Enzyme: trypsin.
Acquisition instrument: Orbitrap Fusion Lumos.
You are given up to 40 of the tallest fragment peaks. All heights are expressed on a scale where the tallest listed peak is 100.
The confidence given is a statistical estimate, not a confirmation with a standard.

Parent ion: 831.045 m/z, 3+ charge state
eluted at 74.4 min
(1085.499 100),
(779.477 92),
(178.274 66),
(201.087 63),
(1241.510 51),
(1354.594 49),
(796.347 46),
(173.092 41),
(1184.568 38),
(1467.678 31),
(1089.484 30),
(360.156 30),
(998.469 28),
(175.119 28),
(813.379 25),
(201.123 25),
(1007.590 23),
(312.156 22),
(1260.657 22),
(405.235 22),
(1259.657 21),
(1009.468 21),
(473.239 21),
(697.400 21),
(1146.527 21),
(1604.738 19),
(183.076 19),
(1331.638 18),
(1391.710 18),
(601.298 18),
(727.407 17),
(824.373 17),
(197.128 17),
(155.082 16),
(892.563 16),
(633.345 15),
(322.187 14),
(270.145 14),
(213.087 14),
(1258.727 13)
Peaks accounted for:
175.119  y1
322.187  y2
796.347  y6
1241.510  y10
1354.594  y11
1604.738  y13
1009.468  y17 2+
1089.484  y18 2+
201.087  b2
1467.678  b13
183.076  b2-H2O
173.092  a2
Candidate: (+42.01)-SALC(+57.02)GEQVHILGC(+57.02)EVSEEEFR (confidence 0.85)
Modified residues: acetylation on the N-terminus, carbamidomethylation on C4 and carbamidomethylation on C13
Backbone bonds with an ion: 10 of 20
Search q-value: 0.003
Residues whose order the peaks leave open: S1-A2, G5-V8, H9-I10, G12-C13, E14-V15, S16-E19